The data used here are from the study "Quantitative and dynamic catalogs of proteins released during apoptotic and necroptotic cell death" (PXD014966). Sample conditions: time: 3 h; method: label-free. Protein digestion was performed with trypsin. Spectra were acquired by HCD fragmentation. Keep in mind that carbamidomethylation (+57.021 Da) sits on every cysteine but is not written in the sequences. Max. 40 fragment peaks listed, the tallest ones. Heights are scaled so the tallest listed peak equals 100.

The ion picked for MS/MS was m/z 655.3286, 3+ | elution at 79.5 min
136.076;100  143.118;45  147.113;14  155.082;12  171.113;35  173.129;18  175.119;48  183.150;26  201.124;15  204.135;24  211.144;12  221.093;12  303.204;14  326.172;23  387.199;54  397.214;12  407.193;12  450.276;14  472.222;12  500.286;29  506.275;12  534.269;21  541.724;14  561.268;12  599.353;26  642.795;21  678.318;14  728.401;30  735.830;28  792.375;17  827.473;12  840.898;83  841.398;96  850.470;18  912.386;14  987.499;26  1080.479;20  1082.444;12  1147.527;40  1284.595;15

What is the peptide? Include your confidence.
{"GIIPLDAHCCVEVLPDR": 0.99}

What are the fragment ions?
143.118 is a2; 171.113 is b2; 175.119 is y1; 183.150 is int IP-CO; 211.144 is int IP; 326.172 is int PLD; 387.199 is y3; 500.286 is y4; 534.269 is int PLDAH; 599.353 is y5; 642.795 is y10^2; 678.318 is y11^2; 728.401 is y6; 735.830 is y12^2; 792.375 is y13^2; 827.473 is y7; 840.898 is y14^2; 841.398 is y14^2 13C; 987.499 is y8; 1147.527 is y9; 1284.595 is y10